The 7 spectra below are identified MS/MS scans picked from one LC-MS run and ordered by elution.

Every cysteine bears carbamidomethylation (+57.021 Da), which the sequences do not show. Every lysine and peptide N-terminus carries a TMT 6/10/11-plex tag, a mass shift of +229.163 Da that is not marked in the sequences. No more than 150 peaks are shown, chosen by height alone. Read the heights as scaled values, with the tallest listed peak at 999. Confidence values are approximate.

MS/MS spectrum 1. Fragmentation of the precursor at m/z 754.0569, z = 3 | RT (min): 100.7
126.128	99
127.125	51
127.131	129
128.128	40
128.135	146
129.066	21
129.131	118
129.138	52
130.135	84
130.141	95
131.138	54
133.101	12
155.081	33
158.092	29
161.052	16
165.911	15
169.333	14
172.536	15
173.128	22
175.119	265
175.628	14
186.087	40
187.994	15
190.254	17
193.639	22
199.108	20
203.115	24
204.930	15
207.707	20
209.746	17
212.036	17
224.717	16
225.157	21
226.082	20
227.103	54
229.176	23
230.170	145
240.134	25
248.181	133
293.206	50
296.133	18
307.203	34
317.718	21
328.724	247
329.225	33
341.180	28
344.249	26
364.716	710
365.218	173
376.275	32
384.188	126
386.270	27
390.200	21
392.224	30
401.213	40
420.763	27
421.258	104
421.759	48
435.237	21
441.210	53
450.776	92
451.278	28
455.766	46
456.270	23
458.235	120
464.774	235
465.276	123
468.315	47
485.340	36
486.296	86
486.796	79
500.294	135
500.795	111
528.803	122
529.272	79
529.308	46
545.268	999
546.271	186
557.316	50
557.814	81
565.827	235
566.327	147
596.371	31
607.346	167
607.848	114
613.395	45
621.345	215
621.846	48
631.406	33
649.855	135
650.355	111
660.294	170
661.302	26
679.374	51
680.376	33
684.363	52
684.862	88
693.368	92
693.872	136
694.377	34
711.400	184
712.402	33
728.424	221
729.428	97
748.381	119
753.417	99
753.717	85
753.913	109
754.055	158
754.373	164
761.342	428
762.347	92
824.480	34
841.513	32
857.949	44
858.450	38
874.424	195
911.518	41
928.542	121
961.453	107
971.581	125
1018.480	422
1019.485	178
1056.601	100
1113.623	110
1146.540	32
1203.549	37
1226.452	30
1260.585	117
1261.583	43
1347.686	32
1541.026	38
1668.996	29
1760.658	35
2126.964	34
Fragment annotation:
m/z 175.119: y1
m/z 401.213: y3
m/z 458.235: y4
m/z 545.268: y5
m/z 660.294: y6
m/z 761.342: y7
m/z 874.424: y8
m/z 961.453: y9
m/z 1018.480: y10
m/z 1146.540: y11
m/z 1260.585: y13
m/z 386.270: b1
m/z 193.639: b1++
m/z 485.340: b2
m/z 613.395: b3
m/z 307.203: b3++
m/z 728.424: b4
m/z 364.716: b4++
m/z 841.513: b5
m/z 421.258: b5++
m/z 928.542: b6
m/z 464.774: b6++
m/z 500.294: b7++
m/z 1056.601: b8
m/z 528.803: b8++
m/z 1113.623: b9
m/z 557.316: b9++
m/z 621.345: b10++
m/z 649.855: b11++
m/z 693.368: b12++
m/z 857.949: b15++
m/z 158.092: y1-NH3
m/z 384.188: y3-NH3
m/z 441.210: y4-NH3
m/z 468.315: b2-NH3
m/z 596.371: b3-NH3
m/z 711.400: b4-NH3
m/z 824.480: b5-NH3
m/z 911.518: b6-NH3
m/z 455.766: b6-H2O++
m/z 684.363: b12-H2O++
m/z 684.862: b12-NH3++
m/z 753.717: parent+++
m/z 129.066: internal AG
m/z 155.081: internal GP
m/z 186.087: internal GQ
m/z 199.108: internal PE-CO
m/z 227.103: internal PE
m/z 230.170: intact tag
m/z 126.128: reporter
m/z 127.125: reporter
m/z 127.131: reporter
m/z 128.128: reporter
m/z 128.135: reporter
m/z 129.131: reporter
m/z 129.138: reporter
m/z 130.135: reporter
m/z 130.141: reporter
m/z 131.138: reporter
m/z 365.218: b4++ isotope
m/z 421.759: b5++ isotope
m/z 456.270: b6-H2O++ isotope
m/z 465.276: b6++ isotope
m/z 500.795: b7++ isotope
m/z 529.308: b8++ isotope
m/z 546.271: y5 isotope
m/z 557.814: b9++ isotope
m/z 621.846: b10++ isotope
m/z 650.355: b11++ isotope
m/z 661.302: y6 isotope
m/z 693.872: b12++ isotope
m/z 694.377: b12++ 2nd isotope
m/z 712.402: b4-NH3 isotope
m/z 729.428: b4 isotope
m/z 754.055: parent+++ isotope
m/z 762.347: y7 isotope
m/z 858.450: b15++ isotope
m/z 1019.485: y10 isotope
m/z 1261.583: y13 isotope
Matches:
- RVQDLSAGGQGSLTDSGPER selected as M+1 - 99%
Bonds covered: 18 of 19
Order not fixed by the main ion series: P18-E19

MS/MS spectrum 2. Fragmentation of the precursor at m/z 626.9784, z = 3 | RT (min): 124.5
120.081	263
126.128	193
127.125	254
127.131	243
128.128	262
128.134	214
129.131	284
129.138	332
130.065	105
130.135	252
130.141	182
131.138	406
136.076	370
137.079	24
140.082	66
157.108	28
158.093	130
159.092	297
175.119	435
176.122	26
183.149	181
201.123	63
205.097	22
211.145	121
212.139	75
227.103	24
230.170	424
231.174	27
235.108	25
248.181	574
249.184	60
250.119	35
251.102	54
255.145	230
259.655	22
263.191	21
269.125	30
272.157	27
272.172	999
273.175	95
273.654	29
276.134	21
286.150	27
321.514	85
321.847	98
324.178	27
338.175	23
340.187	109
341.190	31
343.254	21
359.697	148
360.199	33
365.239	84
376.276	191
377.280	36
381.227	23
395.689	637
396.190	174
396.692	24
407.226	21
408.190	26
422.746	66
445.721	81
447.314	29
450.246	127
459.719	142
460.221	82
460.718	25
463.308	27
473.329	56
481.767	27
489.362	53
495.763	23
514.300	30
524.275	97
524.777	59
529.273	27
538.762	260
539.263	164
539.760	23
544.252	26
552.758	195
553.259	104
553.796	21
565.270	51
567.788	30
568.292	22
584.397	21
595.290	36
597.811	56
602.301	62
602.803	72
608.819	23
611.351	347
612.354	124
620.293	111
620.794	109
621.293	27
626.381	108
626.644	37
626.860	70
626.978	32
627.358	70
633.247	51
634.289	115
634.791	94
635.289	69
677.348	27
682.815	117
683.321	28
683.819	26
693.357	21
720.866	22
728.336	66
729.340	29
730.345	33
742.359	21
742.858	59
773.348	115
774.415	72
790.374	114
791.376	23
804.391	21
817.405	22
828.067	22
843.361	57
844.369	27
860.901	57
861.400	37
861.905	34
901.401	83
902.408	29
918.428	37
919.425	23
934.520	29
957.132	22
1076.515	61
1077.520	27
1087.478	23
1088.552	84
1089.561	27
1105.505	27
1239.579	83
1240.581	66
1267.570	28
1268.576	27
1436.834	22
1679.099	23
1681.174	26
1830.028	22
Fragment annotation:
m/z 175.119: y1
m/z 272.172: y2
m/z 514.300: y4
m/z 611.351: y5
m/z 774.415: y6
m/z 1088.552: y8
m/z 273.654: b2++
m/z 338.175: b3++
m/z 790.374: b4
m/z 395.689: b4++
m/z 918.428: b5
m/z 459.719: b5++
m/z 552.758: b6++
m/z 1267.570: b7
m/z 634.289: b7++
m/z 682.815: b8++
m/z 157.108: y1-H2O
m/z 158.093: y1-NH3
m/z 255.145: y2-NH3
m/z 529.273: b2-NH3
m/z 773.348: b4-NH3
m/z 901.401: b5-NH3
m/z 1087.478: b6-NH3
m/z 1239.579: a7
m/z 626.644: parent+++
m/z 183.149: internal PL-CO
m/z 211.145: internal PL
m/z 227.103: internal EP
m/z 286.150: internal RE
m/z 340.187: internal PLE
m/z 136.076: Y immonium
m/z 159.092: W immonium
m/z 230.170: intact tag
m/z 126.128: reporter
m/z 127.125: reporter
m/z 127.131: reporter
m/z 128.128: reporter
m/z 128.134: reporter
m/z 129.131: reporter
m/z 129.138: reporter
m/z 130.135: reporter
m/z 130.141: reporter
m/z 131.138: reporter
m/z 137.079: Y immonium isotope
m/z 176.122: y1 isotope
m/z 231.174: intact tag isotope
m/z 273.175: y2 isotope
m/z 341.190: internal PLE isotope
m/z 396.190: b4++ isotope
m/z 396.692: b4++ 2nd isotope
m/z 460.221: b5++ isotope
m/z 460.718: b5++ 2nd isotope
m/z 553.259: b6++ isotope
m/z 612.354: y5 isotope
m/z 626.978: parent+++ isotope
m/z 634.791: b7++ isotope
m/z 635.289: b7++ 2nd isotope
m/z 683.321: b8++ isotope
m/z 683.819: b8++ 2nd isotope
m/z 791.376: b4 isotope
m/z 902.408: b5-NH3 isotope
m/z 919.425: b5 isotope
m/z 1089.561: y8 isotope
m/z 1240.581: a7 isotope
m/z 1268.576: b7 isotope
Matches:
- CREDQWYPLEPR selected as M+1 - 99%
Bonds covered: 9 of 11
Order not fixed by the main ion series: C1-R2, L9-E10

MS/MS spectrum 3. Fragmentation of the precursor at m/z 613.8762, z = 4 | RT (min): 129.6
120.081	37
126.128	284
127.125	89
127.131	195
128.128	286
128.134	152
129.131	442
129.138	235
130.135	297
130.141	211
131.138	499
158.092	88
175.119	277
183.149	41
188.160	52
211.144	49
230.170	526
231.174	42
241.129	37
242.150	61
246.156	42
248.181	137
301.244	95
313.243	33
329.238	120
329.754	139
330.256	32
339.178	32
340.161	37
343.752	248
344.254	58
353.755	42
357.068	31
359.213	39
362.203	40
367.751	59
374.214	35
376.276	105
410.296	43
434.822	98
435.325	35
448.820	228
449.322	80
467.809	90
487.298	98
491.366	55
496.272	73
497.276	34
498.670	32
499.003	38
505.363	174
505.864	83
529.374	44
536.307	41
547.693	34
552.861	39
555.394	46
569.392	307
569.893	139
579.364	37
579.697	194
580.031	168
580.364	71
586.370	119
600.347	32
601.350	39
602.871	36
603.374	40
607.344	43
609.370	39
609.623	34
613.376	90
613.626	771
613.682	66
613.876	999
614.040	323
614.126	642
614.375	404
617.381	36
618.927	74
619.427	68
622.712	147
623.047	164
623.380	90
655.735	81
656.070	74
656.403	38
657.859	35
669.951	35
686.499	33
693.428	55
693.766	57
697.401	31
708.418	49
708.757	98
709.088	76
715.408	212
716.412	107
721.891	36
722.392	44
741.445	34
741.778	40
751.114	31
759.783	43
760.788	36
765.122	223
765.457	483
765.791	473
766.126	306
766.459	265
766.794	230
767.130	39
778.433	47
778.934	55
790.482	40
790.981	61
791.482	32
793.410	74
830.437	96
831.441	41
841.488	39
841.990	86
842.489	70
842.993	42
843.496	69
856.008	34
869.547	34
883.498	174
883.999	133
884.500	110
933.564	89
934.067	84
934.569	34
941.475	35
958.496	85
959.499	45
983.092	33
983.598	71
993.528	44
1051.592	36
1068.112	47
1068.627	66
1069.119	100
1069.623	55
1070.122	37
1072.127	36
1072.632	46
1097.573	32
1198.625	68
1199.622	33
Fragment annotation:
m/z 175.119: y1
m/z 246.156: y2
m/z 374.214: y3
m/z 487.298: y4
m/z 586.370: y5
m/z 715.408: y6
m/z 830.437: y7
m/z 958.496: y8
m/z 657.859: y11++
m/z 721.891: y12++
m/z 778.433: y13++
m/z 883.498: y15++
m/z 708.418: y16+++
m/z 329.238: b1
m/z 686.499: b2
m/z 343.752: b2++
m/z 448.820: b4++
m/z 505.363: b5++
m/z 569.392: b6++
m/z 618.927: b7++
m/z 498.670: b9+++
m/z 579.697: b11+++
m/z 933.564: b12++
m/z 622.712: b12+++
m/z 983.092: b13++
m/z 655.735: b13+++
m/z 693.428: b14+++
m/z 158.092: y1-NH3
m/z 697.401: y6-H2O
m/z 941.475: y8-NH3
m/z 1097.573: y9-NH3
m/z 1198.625: y10-NH3
m/z 301.244: a1
m/z 609.370: parent-NH3++++
m/z 613.626: parent++++
m/z 183.149: internal PL-CO
m/z 211.144: internal PL
m/z 242.150: internal LQ
m/z 230.170: intact tag
m/z 126.128: reporter
m/z 127.125: reporter
m/z 127.131: reporter
m/z 128.128: reporter
m/z 128.134: reporter
m/z 129.131: reporter
m/z 129.138: reporter
m/z 130.135: reporter
m/z 130.141: reporter
m/z 131.138: reporter
m/z 231.174: intact tag isotope
m/z 344.254: b2++ isotope
m/z 449.322: b4++ isotope
m/z 499.003: b9+++ isotope
m/z 505.864: b5++ isotope
m/z 569.893: b6++ isotope
m/z 580.031: b11+++ isotope
m/z 580.364: b11+++ 2nd isotope
m/z 609.623: parent-NH3++++ isotope
m/z 613.876: parent++++ isotope
m/z 614.126: parent++++ 2nd isotope
m/z 614.375: parent++++ 3rd isotope
m/z 619.427: b7++ isotope
m/z 623.047: b12+++ isotope
m/z 623.380: b12+++ 2nd isotope
m/z 656.070: b13+++ isotope
m/z 656.403: b13+++ 2nd isotope
m/z 693.766: b14+++ isotope
m/z 708.757: y16+++ isotope
m/z 709.088: y16+++ 2nd isotope
m/z 716.412: y6 isotope
m/z 722.392: y12++ isotope
m/z 778.934: y13++ isotope
m/z 831.441: y7 isotope
m/z 883.999: y15++ isotope
m/z 884.500: y15++ 2nd isotope
m/z 934.067: b12++ isotope
m/z 934.569: b12++ 2nd isotope
m/z 959.499: y8 isotope
m/z 983.598: b13++ isotope
m/z 1199.622: y10-NH3 isotope
Matches:
- VKPLLQVTRQDEVLQAR selected as M+1 - 99%
Bonds covered: 14 of 16
Order not fixed by the main ion series: P3-L4, T8-R9

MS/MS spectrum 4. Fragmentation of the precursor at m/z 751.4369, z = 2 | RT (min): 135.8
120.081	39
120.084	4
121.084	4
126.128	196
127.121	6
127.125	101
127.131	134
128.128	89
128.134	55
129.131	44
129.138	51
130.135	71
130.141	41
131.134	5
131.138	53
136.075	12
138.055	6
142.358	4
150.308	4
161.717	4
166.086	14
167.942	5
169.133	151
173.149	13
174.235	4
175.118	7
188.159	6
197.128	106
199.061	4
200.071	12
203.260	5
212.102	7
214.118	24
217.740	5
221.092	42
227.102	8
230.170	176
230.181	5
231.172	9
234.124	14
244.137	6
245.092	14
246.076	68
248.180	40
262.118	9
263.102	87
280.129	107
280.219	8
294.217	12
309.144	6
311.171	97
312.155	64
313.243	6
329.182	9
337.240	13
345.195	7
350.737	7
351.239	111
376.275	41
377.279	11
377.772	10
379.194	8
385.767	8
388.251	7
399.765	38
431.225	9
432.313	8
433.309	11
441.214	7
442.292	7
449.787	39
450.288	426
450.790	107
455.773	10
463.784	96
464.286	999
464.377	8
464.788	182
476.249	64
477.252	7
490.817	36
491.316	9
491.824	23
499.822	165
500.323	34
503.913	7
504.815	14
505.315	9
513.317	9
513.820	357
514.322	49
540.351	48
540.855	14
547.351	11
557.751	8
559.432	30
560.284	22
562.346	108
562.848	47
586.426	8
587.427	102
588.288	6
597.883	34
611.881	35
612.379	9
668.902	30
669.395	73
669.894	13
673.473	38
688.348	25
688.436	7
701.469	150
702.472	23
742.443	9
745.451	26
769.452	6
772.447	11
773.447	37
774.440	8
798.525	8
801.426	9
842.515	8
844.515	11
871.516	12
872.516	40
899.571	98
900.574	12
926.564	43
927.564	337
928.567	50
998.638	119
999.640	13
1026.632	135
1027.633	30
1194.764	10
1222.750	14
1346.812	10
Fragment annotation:
m/z 166.086: y1
m/z 280.129: y2
m/z 379.194: y3
m/z 476.249: y4
m/z 587.427: b1
m/z 701.469: b2
m/z 798.525: b3
m/z 927.564: b4
m/z 464.286: b4++
m/z 1026.632: b5
m/z 513.820: b5++
m/z 562.346: b6++
m/z 1222.750: b7
m/z 611.881: b7++
m/z 668.902: b8++
m/z 262.118: y2-H2O
m/z 263.102: y2-NH3
m/z 455.773: b4-NH3++
m/z 504.815: b5-H2O++
m/z 559.432: a1
m/z 673.473: a2
m/z 899.571: a4
m/z 998.638: a5
m/z 1194.764: a7
m/z 742.443: parent-H2O++
m/z 169.133: internal VP-CO
m/z 197.128: internal VP
m/z 212.102: internal NP
m/z 214.118: internal VN
m/z 227.102: internal PE
m/z 311.171: internal PVN
m/z 120.081: F immonium
m/z 230.170: intact tag
m/z 126.128: reporter
m/z 127.121: reporter
m/z 127.125: reporter
m/z 127.131: reporter
m/z 128.128: reporter
m/z 128.134: reporter
m/z 129.131: reporter
m/z 129.138: reporter
m/z 130.135: reporter
m/z 130.141: reporter
m/z 131.134: reporter
m/z 131.138: reporter
m/z 121.084: F immonium isotope
m/z 231.172: intact tag isotope
m/z 464.788: b4++ isotope
m/z 477.252: y4 isotope
m/z 505.315: b5-H2O++ isotope
m/z 514.322: b5++ isotope
m/z 562.848: b6++ isotope
m/z 612.379: b7++ isotope
m/z 702.472: b2 isotope
m/z 900.574: a4 isotope
m/z 928.567: b4 isotope
m/z 999.640: a5 isotope
m/z 1027.633: b5 isotope
Matches:
- KNPEVPVNF - 90%
Bonds covered: 8 of 8
Peptide ends: one end was not made by the enzyme
Order not fixed by the main ion series: none

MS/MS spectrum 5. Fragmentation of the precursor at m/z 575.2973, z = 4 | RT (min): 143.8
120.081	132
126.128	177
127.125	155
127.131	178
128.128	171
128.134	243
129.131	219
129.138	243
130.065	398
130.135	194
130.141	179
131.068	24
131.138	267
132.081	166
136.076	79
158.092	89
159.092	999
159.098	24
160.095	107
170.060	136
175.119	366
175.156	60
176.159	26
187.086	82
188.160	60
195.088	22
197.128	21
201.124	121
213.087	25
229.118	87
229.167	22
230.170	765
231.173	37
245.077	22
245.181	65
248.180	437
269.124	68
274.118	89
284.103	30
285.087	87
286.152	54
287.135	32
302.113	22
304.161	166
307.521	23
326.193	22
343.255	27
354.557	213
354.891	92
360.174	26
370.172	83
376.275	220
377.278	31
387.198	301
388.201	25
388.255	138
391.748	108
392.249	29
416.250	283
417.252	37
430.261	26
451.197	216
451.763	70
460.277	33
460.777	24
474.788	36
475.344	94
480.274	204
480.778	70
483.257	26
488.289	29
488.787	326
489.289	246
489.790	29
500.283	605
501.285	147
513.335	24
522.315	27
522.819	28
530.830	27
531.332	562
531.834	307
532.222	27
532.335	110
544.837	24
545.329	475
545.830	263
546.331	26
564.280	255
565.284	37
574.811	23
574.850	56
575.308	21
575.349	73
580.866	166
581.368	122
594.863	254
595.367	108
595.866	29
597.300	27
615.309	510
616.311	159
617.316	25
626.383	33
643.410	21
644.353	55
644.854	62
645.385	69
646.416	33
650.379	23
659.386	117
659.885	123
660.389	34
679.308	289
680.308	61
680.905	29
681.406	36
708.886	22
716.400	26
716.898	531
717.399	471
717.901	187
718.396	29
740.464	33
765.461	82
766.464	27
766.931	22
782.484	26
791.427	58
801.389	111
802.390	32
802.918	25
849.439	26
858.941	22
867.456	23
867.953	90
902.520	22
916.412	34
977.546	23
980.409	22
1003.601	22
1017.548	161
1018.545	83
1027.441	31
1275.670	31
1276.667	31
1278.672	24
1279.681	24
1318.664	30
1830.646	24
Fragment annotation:
m/z 175.119: y1
m/z 304.161: y2
m/z 451.197: y3
m/z 564.280: y4
m/z 679.308: y5
m/z 980.409: y7
m/z 416.250: b1
m/z 626.383: b3
m/z 782.484: b4
m/z 391.748: b4++
m/z 460.277: b5++
m/z 488.787: b6++
m/z 326.193: b6+++
m/z 545.329: b7++
m/z 594.863: b8++
m/z 659.386: b9++
m/z 716.898: b10++
m/z 867.456: b12++
m/z 158.092: y1-NH3
m/z 286.152: y2-H2O
m/z 287.135: y2-NH3
m/z 387.198: y3-CH4SO
m/z 500.283: y4-CH4SO
m/z 615.309: y5-CH4SO
m/z 801.389: y6-CH4SO
m/z 916.412: y7-CH4SO
m/z 765.461: b4-NH3
m/z 902.520: b5-NH3
m/z 451.763: b5-NH3++
m/z 480.274: b6-NH3++
m/z 650.379: b9-H2O++
m/z 858.941: b12-NH3++
m/z 388.255: a1
m/z 195.088: internal HG
m/z 201.124: internal VE-CO
m/z 229.118: internal VE
m/z 245.077: internal ED
m/z 274.118: internal DW-CO
m/z 302.113: internal DW
m/z 159.092: W immonium
m/z 230.170: intact tag
m/z 126.128: reporter
m/z 127.125: reporter
m/z 127.131: reporter
m/z 128.128: reporter
m/z 128.134: reporter
m/z 129.131: reporter
m/z 129.138: reporter
m/z 130.135: reporter
m/z 130.141: reporter
m/z 131.138: reporter
m/z 160.095: W immonium isotope
m/z 231.173: intact tag isotope
m/z 388.201: y3-CH4SO isotope
m/z 392.249: b4++ isotope
m/z 417.252: b1 isotope
m/z 460.777: b5++ isotope
m/z 480.778: b6-NH3++ isotope
m/z 489.289: b6++ isotope
m/z 489.790: b6++ 2nd isotope
m/z 501.285: y4-CH4SO isotope
m/z 545.830: b7++ isotope
m/z 546.331: b7++ 2nd isotope
m/z 565.284: y4 isotope
m/z 595.367: b8++ isotope
m/z 595.866: b8++ 2nd isotope
m/z 616.311: y5-CH4SO isotope
m/z 617.316: y5-CH4SO 2nd isotope
m/z 659.885: b9++ isotope
m/z 660.389: b9++ 2nd isotope
m/z 680.308: y5 isotope
m/z 717.399: b10++ isotope
m/z 717.901: b10++ 2nd isotope
m/z 718.396: b10++ 3rd isotope
m/z 766.464: b4-NH3 isotope
m/z 802.390: y6-CH4SO isotope
m/z 867.953: b12++ isotope
Matches:
- WPIRHGIVEDWDLM[+15.9949]ER selected as M+1 - 99%
Bonds covered: 14 of 15
Order not fixed by the main ion series: P2-I3

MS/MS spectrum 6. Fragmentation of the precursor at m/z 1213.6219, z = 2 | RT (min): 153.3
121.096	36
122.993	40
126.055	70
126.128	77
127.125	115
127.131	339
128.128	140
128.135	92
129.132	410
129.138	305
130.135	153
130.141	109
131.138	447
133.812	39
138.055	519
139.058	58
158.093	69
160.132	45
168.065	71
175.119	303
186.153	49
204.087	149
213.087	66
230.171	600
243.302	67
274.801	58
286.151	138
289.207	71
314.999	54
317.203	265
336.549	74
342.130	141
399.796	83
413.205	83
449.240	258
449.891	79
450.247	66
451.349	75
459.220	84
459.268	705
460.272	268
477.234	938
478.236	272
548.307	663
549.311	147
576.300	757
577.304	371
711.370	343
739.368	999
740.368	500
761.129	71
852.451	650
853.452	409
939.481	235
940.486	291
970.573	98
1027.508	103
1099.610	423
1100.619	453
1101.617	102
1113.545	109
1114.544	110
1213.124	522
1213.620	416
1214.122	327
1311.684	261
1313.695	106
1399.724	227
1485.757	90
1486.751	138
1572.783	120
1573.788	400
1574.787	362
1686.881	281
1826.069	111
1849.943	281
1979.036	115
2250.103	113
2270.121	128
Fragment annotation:
m/z 175.119: y1
m/z 459.268: y4
m/z 970.573: y9
m/z 1099.610: y10
m/z 1311.684: y12
m/z 1485.757: y14
m/z 1572.783: y15
m/z 317.203: b1
m/z 477.234: b2
m/z 576.300: b3
m/z 739.368: b4
m/z 852.451: b5
m/z 939.481: b6
m/z 1113.545: b8
m/z 2250.103: b19
m/z 158.093: y1-NH3
m/z 286.151: y2-NH3
m/z 459.220: b2-H2O
m/z 289.207: a1
m/z 449.240: a2
m/z 548.307: a3
m/z 711.370: a4
m/z 213.087: internal PD
m/z 342.130: internal PDE
m/z 230.171: intact tag
m/z 126.128: reporter
m/z 127.125: reporter
m/z 127.131: reporter
m/z 128.128: reporter
m/z 128.135: reporter
m/z 129.132: reporter
m/z 129.138: reporter
m/z 130.135: reporter
m/z 130.141: reporter
m/z 131.138: reporter
m/z 450.247: a2 isotope
m/z 460.272: y4 isotope
m/z 478.236: b2 isotope
m/z 549.311: a3 isotope
m/z 577.304: b3 isotope
m/z 740.368: b4 isotope
m/z 853.452: b5 isotope
m/z 940.486: b6 isotope
m/z 1100.619: y10 isotope
m/z 1101.617: y10 2nd isotope
m/z 1114.544: b8 isotope
m/z 1486.751: y14 isotope
m/z 1573.788: y15 isotope
m/z 1574.787: y15 2nd isotope
Matches:
- SCVYISSSPDEVALVEGVQR selected as M+2 - 99%
Bonds covered: 11 of 19
Order not fixed by the main ion series: P9-D10, V12-E16, G17-Q19

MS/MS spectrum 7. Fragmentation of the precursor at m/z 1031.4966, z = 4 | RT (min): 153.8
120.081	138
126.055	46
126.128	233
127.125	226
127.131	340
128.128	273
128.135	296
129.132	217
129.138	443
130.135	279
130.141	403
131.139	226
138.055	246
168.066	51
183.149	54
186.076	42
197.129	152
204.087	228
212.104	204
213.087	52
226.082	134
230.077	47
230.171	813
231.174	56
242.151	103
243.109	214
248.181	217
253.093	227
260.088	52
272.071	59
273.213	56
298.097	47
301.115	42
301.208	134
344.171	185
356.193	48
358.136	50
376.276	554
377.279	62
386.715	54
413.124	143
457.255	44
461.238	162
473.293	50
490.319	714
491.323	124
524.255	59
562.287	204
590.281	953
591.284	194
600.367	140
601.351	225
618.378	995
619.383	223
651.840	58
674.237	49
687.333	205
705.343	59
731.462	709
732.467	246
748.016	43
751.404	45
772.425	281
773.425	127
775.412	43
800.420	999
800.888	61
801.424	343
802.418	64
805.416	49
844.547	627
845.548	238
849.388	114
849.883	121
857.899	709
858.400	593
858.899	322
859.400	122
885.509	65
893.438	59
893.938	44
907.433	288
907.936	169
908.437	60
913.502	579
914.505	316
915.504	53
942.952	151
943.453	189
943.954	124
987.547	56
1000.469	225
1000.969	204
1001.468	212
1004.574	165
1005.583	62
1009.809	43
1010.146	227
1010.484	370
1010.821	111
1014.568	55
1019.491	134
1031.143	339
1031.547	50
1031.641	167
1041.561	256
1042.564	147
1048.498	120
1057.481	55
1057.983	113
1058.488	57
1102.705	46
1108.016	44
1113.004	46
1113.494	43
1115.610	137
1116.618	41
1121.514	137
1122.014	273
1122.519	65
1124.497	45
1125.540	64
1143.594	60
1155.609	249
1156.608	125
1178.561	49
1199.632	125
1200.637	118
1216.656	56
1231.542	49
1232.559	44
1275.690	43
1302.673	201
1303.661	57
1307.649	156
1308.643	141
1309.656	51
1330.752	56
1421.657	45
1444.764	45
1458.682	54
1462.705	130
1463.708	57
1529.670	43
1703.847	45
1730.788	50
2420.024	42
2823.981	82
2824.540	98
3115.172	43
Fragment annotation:
m/z 376.276: y1
m/z 490.319: y2
m/z 618.378: y3
m/z 731.462: y4
m/z 844.547: y5
m/z 1004.574: y6
m/z 301.208: b1
m/z 461.238: b2
m/z 590.281: b3
m/z 687.333: b4
m/z 800.420: b5
m/z 913.502: b6
m/z 1041.561: b7
m/z 1155.609: b8
m/z 1302.673: b9
m/z 1462.705: b10
m/z 857.899: b12++
m/z 907.433: b13++
m/z 942.952: b14++
m/z 1000.469: b15++
m/z 1057.481: b16++
m/z 1121.514: b17++
m/z 1421.657: b23++
m/z 473.293: y2-NH3
m/z 600.367: y3-H2O
m/z 601.351: y3-NH3
m/z 987.547: y6-NH3
m/z 1115.610: y7-H2O
m/z 1216.656: y8-CH4SO
m/z 1444.764: y10-CH4SO
m/z 1703.847: y13-CH4SO
m/z 849.388: b12-NH3++
m/z 1113.004: b17-NH3++
m/z 273.213: a1
m/z 562.287: a3
m/z 772.425: a5
m/z 885.509: a6
m/z 230.077: internal DN
m/z 242.151: internal IQ
m/z 243.109: internal QN
m/z 253.093: internal HD
m/z 260.088: internal DSG
m/z 298.097: internal CH
m/z 301.115: internal ADN
m/z 356.193: internal IQN
m/z 358.136: internal DNQ
m/z 413.124: internal CHD
m/z 120.081: F immonium
m/z 230.171: intact tag
m/z 126.128: reporter
m/z 127.125: reporter
m/z 127.131: reporter
m/z 128.128: reporter
m/z 128.135: reporter
m/z 129.132: reporter
m/z 129.138: reporter
m/z 130.135: reporter
m/z 130.141: reporter
m/z 131.139: reporter
m/z 231.174: intact tag isotope
m/z 377.279: y1 isotope
m/z 491.323: y2 isotope
m/z 591.284: b3 isotope
m/z 619.383: y3 isotope
m/z 732.467: y4 isotope
m/z 773.425: a5 isotope
m/z 801.424: b5 isotope
m/z 845.548: y5 isotope
m/z 849.883: b12-NH3++ isotope
m/z 858.400: b12++ isotope
m/z 858.899: b12++ 2nd isotope
m/z 859.400: b12++ 3rd isotope
m/z 907.936: b13++ isotope
m/z 908.437: b13++ 2nd isotope
m/z 914.505: b6 isotope
m/z 915.504: b6 2nd isotope
m/z 943.453: b14++ isotope
m/z 943.954: b14++ 2nd isotope
m/z 1000.969: b15++ isotope
m/z 1001.468: b15++ 2nd isotope
m/z 1005.583: y6 isotope
m/z 1042.564: b7 isotope
m/z 1057.983: b16++ isotope
m/z 1058.488: b16++ 2nd isotope
m/z 1116.618: y7-H2O isotope
m/z 1122.014: b17++ isotope
m/z 1122.519: b17++ 2nd isotope
m/z 1156.608: b8 isotope
m/z 1463.708: b10 isotope
Matches:
- ACEPIIQNFCHDVADNQIDSGDLM[+15.9949]ECLIQNK selected as M+1 - 98%
Bonds covered: 23 of 30
Order not fixed by the main ion series: H11-D12, I18-L23, M24-E25

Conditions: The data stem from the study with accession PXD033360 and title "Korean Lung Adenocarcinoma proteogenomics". This one is from Homo sapiens. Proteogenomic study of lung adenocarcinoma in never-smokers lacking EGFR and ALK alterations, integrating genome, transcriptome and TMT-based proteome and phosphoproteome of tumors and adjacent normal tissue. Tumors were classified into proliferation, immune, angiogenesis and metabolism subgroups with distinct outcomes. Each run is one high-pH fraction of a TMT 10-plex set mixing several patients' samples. Recorded for this sample: material: lung tissue; clinical group: never-smoker lung adenocarcinoma without EGFR or ALK alteration; extract: tryptic peptides, high-pH reversed-phase fraction, global proteome; fraction: 2. The enzyme used for digestion was trypsin. Acquisition: HCD on Q Exactive.